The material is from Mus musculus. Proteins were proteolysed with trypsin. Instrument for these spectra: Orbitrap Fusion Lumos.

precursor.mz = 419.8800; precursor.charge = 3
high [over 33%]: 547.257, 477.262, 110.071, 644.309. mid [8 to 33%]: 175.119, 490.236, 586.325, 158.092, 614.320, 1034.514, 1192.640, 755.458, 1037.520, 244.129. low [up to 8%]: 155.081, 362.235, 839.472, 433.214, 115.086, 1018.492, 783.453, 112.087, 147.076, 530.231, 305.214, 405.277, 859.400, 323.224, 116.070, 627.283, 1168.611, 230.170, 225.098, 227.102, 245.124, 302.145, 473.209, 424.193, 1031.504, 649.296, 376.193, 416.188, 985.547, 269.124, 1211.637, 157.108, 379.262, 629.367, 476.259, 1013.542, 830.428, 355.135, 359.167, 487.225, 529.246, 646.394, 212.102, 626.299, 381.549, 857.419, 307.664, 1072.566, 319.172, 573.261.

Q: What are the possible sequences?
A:
- (+304.21)-GDHPGGGGGSR: very high, 99%

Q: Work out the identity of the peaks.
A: y1 at 175.119, y3 at 319.172, y4 at 376.193, y5 at 433.214, y6 at 490.236, y7 at 547.257, y8 at 644.309, b1 at 362.235, b2 at 477.262, b3 at 614.320, b3^2 at 307.664, y1-H2O at 157.108, y1-NH3 at 158.092, y2-NH3 at 245.124, y3-NH3 at 302.145, y4-NH3 at 359.167, y5-NH3 at 416.188, y6-NH3 at 473.209, y7-H2O at 529.246, y7-NH3 at 530.231, y8-H2O at 626.299, y8-NH3 at 627.283, a3 at 586.325, int PG at 155.081, int PGG at 212.102, int PGGG at 269.124, immonium H at 110.071, immonium R-NH3 at 112.087, cleaved tag at 305.214

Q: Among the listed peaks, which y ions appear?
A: y1, y3, y4, y5, y6, y7 and y8.

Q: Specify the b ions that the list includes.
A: b1, b2 and b3.